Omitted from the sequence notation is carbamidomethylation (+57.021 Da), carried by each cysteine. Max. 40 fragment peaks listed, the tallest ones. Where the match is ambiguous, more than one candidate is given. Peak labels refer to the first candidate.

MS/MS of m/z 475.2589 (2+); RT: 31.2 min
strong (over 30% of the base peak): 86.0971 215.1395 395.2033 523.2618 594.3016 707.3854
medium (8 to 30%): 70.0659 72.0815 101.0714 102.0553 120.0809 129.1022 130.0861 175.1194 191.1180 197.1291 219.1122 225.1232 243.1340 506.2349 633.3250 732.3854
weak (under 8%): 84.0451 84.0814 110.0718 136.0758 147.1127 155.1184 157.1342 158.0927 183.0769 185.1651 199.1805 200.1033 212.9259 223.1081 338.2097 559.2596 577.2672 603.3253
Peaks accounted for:
175.12: y1
395.20: y3
523.26: y4
594.30: y5
707.39: y6
243.13: b2
158.09: y1-NH3
506.23: y4-NH3
577.27: y5-NH3
225.12: b2-H2O
338.21: b3-H2O
102.06: a1
215.14: a2
200.10: int(AQ)
84.05: immonium E-H2O
86.10: immonium L/I
101.07: immonium Q
136.08: immonium Y
Candidate: ELLAQGYR, 0.99
PTMs: none; Molecular formula: C42H68N12O13; Monoisotopic mass: 948.5029 Da; Mass error: +0.4 ppm; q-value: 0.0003; Measured neutral mass: 948.503 Da; Order not shown by the fragments: E1-L2, G6-Y7

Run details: Sampled organism(s): Microbacterium sp. Conditions of this sample: strain: HG3. enzyme=trypsin. The peptides were measured on Q Exactive HF.